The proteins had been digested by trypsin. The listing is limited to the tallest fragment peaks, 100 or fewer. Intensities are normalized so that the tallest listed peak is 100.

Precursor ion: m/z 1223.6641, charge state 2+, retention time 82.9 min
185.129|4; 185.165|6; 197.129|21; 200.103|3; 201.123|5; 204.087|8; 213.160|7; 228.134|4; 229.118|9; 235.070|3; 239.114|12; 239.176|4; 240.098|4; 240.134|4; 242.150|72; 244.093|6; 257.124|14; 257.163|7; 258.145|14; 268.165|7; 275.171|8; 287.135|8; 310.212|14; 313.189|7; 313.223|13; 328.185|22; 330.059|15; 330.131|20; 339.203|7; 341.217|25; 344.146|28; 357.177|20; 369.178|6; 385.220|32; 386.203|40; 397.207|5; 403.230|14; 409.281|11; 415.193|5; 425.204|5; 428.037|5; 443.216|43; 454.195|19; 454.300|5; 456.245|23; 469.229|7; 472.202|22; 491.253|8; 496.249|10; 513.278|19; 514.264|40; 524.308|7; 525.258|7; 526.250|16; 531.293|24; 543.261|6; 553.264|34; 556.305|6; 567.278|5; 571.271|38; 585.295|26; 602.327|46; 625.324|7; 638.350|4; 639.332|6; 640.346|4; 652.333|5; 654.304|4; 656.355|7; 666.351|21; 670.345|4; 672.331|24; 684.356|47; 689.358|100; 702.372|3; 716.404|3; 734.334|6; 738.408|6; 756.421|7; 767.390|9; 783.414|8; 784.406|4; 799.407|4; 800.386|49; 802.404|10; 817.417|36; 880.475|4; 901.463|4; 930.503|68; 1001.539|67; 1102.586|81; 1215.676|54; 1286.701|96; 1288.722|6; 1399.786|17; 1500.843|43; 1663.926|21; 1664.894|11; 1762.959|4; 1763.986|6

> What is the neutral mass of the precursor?
The expression (m/z − 1.00728) × 2 evaluates to 2445.314 Da.

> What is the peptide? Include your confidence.
#1 GALVDDIVYTIALTAIQSAQQQK, 99%

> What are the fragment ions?
y6 (689.36), y12 (1286.70), y10 (1102.59), b3 (242.15), y8 (930.50), y9 (1001.54), y11 (1215.68), y7-NH3 (800.39), b7 (684.36), y5 (602.33), internal LVDD (443.22), y14 (1500.84), y4-NH3 (514.26), y3-NH3 (386.20), b6 (571.27), y7 (817.42), b6-H2O (553.26), y3-H2O (385.22), internal DDI (344.15), y5-NH3 (585.30), b4 (341.22), y4 (531.29), y6-NH3 (672.33), b5 (456.25), internal LVD (328.19), b7-H2O (666.35), y15 (1663.93), internal VDD (330.13), y4-H2O (513.28), y13 (1399.79), internal QQ (257.12), y2-NH3 (258.15), y3 (403.23), a4 (313.22), internal DI (229.12), b8 (783.41), internal QSA (287.14), internal DIVY (491.25), y2 (275.17), internal LV (213.16), internal AIQ (313.19), y2-H2O (257.16), internal LV-CO (185.17), internal DI-CO (201.12), internal QSAQ (415.19), internal AL (185.13), y16 (1762.96), y7-H2O (799.41), internal AQ (200.10)

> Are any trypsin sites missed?
None were missed.

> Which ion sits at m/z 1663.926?
The peak at m/z 1663.926 is the ion y15, which here means the last 15 residues (YTIALTAIQSAQQQK), charge 1+.

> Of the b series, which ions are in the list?
b3, b4, b5, b6, b7 and b8.